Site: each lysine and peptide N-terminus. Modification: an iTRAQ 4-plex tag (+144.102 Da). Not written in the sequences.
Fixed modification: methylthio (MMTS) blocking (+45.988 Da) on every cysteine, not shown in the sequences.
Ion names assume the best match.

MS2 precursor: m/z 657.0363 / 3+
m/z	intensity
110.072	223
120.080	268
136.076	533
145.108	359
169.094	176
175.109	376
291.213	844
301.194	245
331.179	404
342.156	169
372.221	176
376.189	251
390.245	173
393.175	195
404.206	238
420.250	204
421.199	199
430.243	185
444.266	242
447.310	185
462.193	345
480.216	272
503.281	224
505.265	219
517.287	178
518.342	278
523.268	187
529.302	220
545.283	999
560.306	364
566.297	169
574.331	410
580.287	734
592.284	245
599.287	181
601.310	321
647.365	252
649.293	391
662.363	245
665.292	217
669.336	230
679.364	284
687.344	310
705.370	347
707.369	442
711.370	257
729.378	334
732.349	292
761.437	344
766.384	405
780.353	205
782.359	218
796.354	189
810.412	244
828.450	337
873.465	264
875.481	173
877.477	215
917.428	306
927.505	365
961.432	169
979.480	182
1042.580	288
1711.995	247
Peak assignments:
- 291.213: y1
- 372.221: y6-18^2+
- 447.310: y3
- 517.287: a3
- 518.342: y4
- 545.283: b3
- 711.370: b5-18
- 729.378: b5
- 761.437: y6
- 810.412: b6-18
- 828.450: b6
- 927.505: b7
Interpretation: VWDPSVVPALNEAGVK
Assignment confidence: 99%
Molecular formula: C85[13C]6H145N21[15N]2O25; Calculated monoisotopic mass: 1968.0924 Da; Precursor error: -2.7 ppm; Intensity explained: 24%; Cleavages seen: 8 of 15; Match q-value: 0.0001

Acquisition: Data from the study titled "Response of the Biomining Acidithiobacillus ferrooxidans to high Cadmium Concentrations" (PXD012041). Sample origin: Acidithiobacillus ferrooxidans ATCC 53993. The sample: strain: ATCC 53993; material: cells; itraq mix: control (114), adapted to 100 mM CdSO4 (115), 60 min shock in 75 mM CdSO4 (116). For digestion, trypsin was used. The instrument in this experiment was TripleTOF 5600.